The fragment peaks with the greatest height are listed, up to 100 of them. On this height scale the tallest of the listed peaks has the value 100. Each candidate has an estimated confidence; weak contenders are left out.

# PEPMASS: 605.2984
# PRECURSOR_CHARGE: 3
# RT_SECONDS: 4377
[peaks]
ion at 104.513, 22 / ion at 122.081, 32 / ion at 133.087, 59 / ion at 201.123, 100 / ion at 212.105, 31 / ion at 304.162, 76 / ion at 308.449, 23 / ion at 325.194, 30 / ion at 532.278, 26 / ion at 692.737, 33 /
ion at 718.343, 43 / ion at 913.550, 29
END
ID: DIPNISDEVLADLDER [possible, 60%]
Fragment assignments: y2 (304.162), y4 (532.278), y6 (718.343), a2 (201.123), internal PN (212.105)

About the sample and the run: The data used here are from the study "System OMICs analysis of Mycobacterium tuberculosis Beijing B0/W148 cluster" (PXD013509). Sample origin: Mycobacterium tuberculosis. Proteolysis was carried out with trypsin. The data come from Q Exactive.